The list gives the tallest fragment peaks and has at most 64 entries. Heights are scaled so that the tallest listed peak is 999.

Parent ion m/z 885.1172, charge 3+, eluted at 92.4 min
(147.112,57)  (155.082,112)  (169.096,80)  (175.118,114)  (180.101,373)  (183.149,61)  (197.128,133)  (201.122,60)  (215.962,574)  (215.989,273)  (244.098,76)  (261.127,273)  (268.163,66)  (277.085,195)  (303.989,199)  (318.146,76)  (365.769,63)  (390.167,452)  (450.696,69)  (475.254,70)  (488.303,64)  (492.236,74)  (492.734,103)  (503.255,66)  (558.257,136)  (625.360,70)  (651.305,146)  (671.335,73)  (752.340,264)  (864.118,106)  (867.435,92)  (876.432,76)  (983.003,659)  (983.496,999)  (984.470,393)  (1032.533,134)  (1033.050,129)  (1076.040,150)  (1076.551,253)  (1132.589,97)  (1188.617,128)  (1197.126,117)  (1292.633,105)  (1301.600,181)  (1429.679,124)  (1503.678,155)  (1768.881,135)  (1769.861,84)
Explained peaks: 175.118 -> y1, 1076.551 -> y10, 1292.633 -> y12, 1429.679 -> y13, 1768.881 -> y16, 983.003 -> y18^2, 1032.533 -> y19^2, 1076.040 -> y20^2, 1132.589 -> y21^2, 1197.126 -> y22^2, 261.127 -> b2, 390.167 -> b3, 503.255 -> b4, 876.432 -> y16-NH3^2, 1188.617 -> y22-NH3^2, 197.128 -> b2-CH4SO, 671.335 -> b6-H2O, 983.496 -> y18^2 13C
Matches:
1. IM[Oxidation]ELSVPVPLEHDTDISESGISLR	fairly confident
Mods: oxidation on M2
Precursor error: -0.7 ppm
Share of listed intensity explained: 48%
Bonds covered: 10 of 23
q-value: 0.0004
Protein: Centrosomal protein of 170 kDa (CEP170, A0A3Q1MBV9)
Taxon: Bos taurus
Measured neutral mass: 2652.330 Da
Stretches of unproven order: I1-M2, P7-V8, P9-E11, D13-T14, D15-L23

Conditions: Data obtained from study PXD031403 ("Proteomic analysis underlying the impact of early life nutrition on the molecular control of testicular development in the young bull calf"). The material is from Bos taurus. Sample details: material: testes parenchyma. Digest: trypsin. How were the spectra acquired? On Q Exactive, using HCD.